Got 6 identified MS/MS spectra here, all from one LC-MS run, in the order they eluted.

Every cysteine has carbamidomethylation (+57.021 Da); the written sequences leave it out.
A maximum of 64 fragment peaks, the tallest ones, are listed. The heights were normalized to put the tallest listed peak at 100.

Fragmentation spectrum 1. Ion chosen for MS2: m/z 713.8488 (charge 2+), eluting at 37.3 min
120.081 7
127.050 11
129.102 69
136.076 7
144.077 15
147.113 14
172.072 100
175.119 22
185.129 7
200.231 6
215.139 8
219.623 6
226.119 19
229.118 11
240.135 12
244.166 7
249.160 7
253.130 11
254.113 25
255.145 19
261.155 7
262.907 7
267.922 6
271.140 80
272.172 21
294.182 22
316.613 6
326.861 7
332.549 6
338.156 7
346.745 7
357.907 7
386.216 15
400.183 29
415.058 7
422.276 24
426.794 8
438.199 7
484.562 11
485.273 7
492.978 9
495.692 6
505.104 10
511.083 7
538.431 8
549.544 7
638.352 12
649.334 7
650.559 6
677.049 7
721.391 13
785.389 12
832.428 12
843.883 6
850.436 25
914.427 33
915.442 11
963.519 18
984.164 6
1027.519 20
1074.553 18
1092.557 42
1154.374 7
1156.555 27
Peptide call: NGVEIEM[Oxidation]SEKFK - firm
Explained peaks: 147.113 (y_1); 294.182 (y_2); 422.276 (y_3); 638.352 (y_5); 785.389 (y_6); 914.427 (y_7); 1027.519 (y_8); 1156.555 (y_9); 172.072 (b_2); 271.140 (b_3); 400.183 (b_4); 129.102 (y_1-H2O); 721.391 (y_6-CH4SO); 850.436 (y_7-CH4SO); 963.519 (y_8-CH4SO); 1092.557 (y_9-CH4SO); 253.130 (b_3-H2O); 254.113 (b_3-NH3); 144.077 (a_2); 229.118 (VE internal); 120.081 (Imm-F)

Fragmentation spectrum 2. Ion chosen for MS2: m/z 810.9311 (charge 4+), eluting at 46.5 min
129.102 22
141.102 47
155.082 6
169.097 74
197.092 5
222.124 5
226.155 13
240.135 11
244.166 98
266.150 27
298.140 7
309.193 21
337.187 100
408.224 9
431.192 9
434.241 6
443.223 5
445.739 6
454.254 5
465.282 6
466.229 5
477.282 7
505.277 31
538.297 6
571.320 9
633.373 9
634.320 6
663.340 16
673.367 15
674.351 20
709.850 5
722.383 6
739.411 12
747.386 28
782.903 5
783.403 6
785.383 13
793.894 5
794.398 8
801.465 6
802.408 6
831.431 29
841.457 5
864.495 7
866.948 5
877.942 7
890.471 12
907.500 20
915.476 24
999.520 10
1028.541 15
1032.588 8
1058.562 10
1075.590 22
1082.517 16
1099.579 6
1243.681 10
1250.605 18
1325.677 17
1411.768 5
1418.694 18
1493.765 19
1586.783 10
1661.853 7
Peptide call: [Carbamyl]-KEAAKPAPAPAPAPAPAPAPAPEAPKEPAFDPK - firm
Explained peaks: 244.166 (y_2); 674.351 (y_6); 1028.541 (y_9); 1099.579 (y_10); 1325.677 (y_12); 663.340 (y_12 2+); 1493.765 (y_14); 747.386 (y_14 2+); 782.903 (y_15 2+); 1661.853 (y_16); 831.431 (y_16 2+); 866.948 (y_17 2+); 915.476 (y_18 2+); 999.520 (y_20 2+); 443.223 (b_4); 571.320 (b_5); 739.411 (b_7); 907.500 (b_9); 454.254 (b_9 2+); 1075.590 (b_11); 538.297 (b_11 2+); 1243.681 (b_13); 1411.768 (b_15); 129.102 (y_1-H2O); 226.155 (y_2-H2O); 785.383 (y_7-H2O); 722.383 (b_7-NH3); 890.471 (b_9-NH3); 445.739 (b_9-NH3 2+); 1058.562 (b_11-NH3); 141.102 (PA-CO internal); 169.097 (PA internal); 240.135 (APA internal); 266.150 (PAP internal); 298.140 (APE internal); 337.187 (PAPA internal); 431.192 (PAFD internal); 434.241 (PAPAP internal); 466.229 (PAPEA internal); 505.277 (PAPAPA internal); 783.403 (y_15 2+ 13C)

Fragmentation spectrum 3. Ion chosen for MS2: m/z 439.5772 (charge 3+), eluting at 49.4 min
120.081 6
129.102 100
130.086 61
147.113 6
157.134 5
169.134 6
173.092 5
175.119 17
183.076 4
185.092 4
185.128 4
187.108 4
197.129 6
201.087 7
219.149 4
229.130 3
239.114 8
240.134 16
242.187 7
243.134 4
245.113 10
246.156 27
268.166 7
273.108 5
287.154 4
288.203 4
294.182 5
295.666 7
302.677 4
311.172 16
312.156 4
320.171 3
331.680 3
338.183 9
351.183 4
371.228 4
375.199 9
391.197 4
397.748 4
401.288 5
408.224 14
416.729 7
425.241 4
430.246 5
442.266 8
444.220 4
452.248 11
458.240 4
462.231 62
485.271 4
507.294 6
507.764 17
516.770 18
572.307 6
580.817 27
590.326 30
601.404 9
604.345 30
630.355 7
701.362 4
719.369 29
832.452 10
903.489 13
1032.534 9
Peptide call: [Carbamyl]-LKEALEKSEAR - firm
Explained peaks: 175.119 (y_1); 246.156 (y_2); 375.199 (y_3); 462.231 (y_4); 590.326 (y_5); 295.666 (y_5 2+); 719.369 (y_6); 832.452 (y_7); 416.729 (y_7 2+); 903.489 (y_8); 452.248 (y_8 2+); 1032.534 (y_9); 516.770 (y_9 2+); 580.817 (y_10 2+); 485.271 (b_4); 229.130 (y_2-NH3); 444.220 (y_4-H2O); 287.154 (y_5-NH3 2+); 701.362 (y_6-H2O); 351.183 (y_6-H2O 2+); 507.764 (y_9-H2O 2+); 268.166 (b_2-NH3); 129.102 (a_1); 157.134 (AL-CO internal); 173.092 (EA-CO internal); 183.076 (EA-H2O internal); 185.128 (AL internal); 201.087 (EA internal); 243.134 (LE internal); 371.228 (LEK internal); 442.266 (KEAL internal)

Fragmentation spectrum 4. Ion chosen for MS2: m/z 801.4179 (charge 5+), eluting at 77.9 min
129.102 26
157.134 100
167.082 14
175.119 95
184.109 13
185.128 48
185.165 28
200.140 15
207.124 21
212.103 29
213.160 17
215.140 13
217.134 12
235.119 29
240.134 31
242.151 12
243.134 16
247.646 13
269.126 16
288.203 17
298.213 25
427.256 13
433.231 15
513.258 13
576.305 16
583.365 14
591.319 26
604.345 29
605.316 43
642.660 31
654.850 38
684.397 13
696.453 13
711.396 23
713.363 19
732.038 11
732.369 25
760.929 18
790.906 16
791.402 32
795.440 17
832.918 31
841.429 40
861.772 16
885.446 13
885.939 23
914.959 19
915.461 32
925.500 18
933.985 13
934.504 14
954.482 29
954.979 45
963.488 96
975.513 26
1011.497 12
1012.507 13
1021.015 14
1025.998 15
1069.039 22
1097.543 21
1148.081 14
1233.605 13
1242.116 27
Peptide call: AIIEKEYQPHVIVSTTGPNPFTTLTDRELEEYRR - firm
Explained peaks: 175.119 (y_1); 247.646 (y_3 2+); 433.231 (y_6 2+); 790.906 (y_12 2+); 841.429 (y_13 2+); 914.959 (y_14 2+); 963.488 (y_15 2+); 642.660 (y_15 3+); 1069.039 (y_17 2+); 1097.543 (y_18 2+); 732.038 (y_18 3+); 1148.081 (y_19 2+); 1242.116 (y_21 2+); 185.128 (b_2); 298.213 (b_3); 427.256 (b_4); 684.397 (b_6); 975.513 (b_8); 605.316 (b_10 2+); 654.850 (b_11 2+); 711.396 (b_12 2+); 760.929 (b_13 2+); 832.918 (y_13-NH3 2+); 954.482 (y_15-H2O 2+); 954.979 (y_15-NH3 2+); 1011.497 (y_16-H2O 2+); 1233.605 (y_21-NH3 2+); 795.440 (b_14-H2O 2+); 925.500 (b_17-NH3 2+); 157.134 (a_2); 184.109 (PN-CO internal); 185.165 (VI-CO internal); 207.124 (PH-CO internal); 212.103 (PN internal); 213.160 (VI internal); 215.140 (TL internal); 235.119 (PH internal); 243.134 (IE internal); 269.126 (GPN internal); 732.369 (y_18 3+ 13C); 915.461 (y_14 2+ 13C)

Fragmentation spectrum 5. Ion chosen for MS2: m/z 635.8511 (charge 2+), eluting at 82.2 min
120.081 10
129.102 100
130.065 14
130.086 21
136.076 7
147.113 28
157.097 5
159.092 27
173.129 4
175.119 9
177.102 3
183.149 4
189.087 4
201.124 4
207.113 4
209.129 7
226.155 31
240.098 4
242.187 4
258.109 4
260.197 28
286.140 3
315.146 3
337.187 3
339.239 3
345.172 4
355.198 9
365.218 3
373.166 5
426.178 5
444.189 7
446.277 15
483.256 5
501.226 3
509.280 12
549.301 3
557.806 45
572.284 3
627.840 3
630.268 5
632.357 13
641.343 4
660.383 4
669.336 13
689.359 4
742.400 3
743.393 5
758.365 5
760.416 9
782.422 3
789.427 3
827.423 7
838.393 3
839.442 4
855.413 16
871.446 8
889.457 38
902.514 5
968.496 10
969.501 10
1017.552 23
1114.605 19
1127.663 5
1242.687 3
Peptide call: [Carbamyl]-IPKEQWWLK - firm
Explained peaks: 147.113 (y_1); 260.197 (y_2); 446.277 (y_3); 632.357 (y_4); 760.416 (y_5); 889.457 (y_6); 1017.552 (y_7); 509.280 (y_7 2+); 1114.605 (y_8); 557.806 (y_8 2+); 157.097 (b_1); 130.086 (y_1-NH3); 242.187 (y_2-H2O); 743.393 (y_5-NH3); 871.446 (y_6-H2O); 365.218 (b_3-NH3); 129.102 (a_1); 226.155 (a_2); 240.098 (EQ-H2O internal); 258.109 (EQ internal); 315.146 (QW internal); 337.187 (PKE-H2O internal); 345.172 (WW-CO internal); 355.198 (PKE internal); 373.166 (WW internal); 426.178 (EQW-H2O internal); 444.189 (EQW internal); 483.256 (PKEQ internal); 501.226 (QWW internal); 572.284 (KEQW internal); 630.268 (EQWW internal); 669.336 (PKEQW internal); 855.413 (PKEQWW internal); 159.092 (Imm-W)
Further peaks fit a co-eluting peptide: TSLSFQDPKLELQFPR, 3+, precursor 636.01. Ions: 175.119 (y_1); 189.087 (b_2); 660.383 (y_5); 789.427 (y_6); 902.514 (y_7); 1127.663 (y_9); 1242.687 (y_10)

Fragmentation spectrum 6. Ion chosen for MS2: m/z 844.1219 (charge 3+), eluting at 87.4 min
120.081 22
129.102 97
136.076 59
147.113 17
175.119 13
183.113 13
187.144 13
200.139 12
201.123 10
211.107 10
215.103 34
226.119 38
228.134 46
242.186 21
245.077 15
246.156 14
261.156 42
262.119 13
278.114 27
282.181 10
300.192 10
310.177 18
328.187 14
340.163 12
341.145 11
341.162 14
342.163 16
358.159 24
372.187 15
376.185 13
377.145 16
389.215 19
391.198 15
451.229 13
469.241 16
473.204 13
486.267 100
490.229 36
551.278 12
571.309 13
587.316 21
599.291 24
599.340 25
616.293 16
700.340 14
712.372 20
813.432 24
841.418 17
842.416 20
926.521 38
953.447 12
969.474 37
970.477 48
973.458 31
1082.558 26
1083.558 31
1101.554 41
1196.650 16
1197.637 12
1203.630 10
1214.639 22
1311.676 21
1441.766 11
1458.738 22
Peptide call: [Carbamyl]-ATLKDQLIYNLLKEEQTPQNK - firm
Explained peaks: 147.113 (y_1); 261.156 (y_2); 389.215 (y_3); 486.267 (y_4); 587.316 (y_5); 973.458 (y_8); 1101.554 (y_9); 551.278 (y_9 2+); 1214.639 (y_10); 1441.766 (y_12); 1203.630 (b_10); 129.102 (y_1-H2O); 372.187 (y_3-NH3); 469.241 (y_4-NH3); 340.163 (PQN internal); 391.198 (IYN internal); 136.076 (Imm-Y)

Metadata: The origin of the sample is Homo sapiens. Recorded for this sample: clinical group: histologically normal; time: fetal; material: heart; extract: basic reversed-phase peptide fractionation; method: basic reversed-phase fractionation, LTQ Orbitrap Elite; fraction: 23. The sample was digested using trypsin. The technique used to fragment the peptides was HCD.